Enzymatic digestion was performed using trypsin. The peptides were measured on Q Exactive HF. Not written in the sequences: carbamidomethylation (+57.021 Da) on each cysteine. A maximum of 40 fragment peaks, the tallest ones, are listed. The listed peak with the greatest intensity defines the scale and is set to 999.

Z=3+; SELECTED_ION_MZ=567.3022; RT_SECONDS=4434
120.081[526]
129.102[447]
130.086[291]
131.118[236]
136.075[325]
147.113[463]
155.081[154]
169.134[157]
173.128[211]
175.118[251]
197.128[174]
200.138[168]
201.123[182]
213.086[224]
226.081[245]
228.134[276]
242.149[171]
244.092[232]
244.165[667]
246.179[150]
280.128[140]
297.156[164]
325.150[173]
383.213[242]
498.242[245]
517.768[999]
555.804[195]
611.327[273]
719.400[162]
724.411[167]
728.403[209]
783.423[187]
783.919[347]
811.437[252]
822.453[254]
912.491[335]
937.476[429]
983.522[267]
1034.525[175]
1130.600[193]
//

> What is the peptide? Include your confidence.
ENVQVFATSLLDHAR
Confidence: 0.90

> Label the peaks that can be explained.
{"175.118": "y1", "383.213": "y3", "498.242": "y4", "611.327": "y5", "724.411": "y6", "811.437": "y7", "912.491": "y8", "983.522": "y9", "1130.600": "y10", "244.092": "b2", "297.156": "y5-H2O(2+)", "226.081": "b2-H2O", "325.150": "b3-H2O", "120.081": "F immonium"}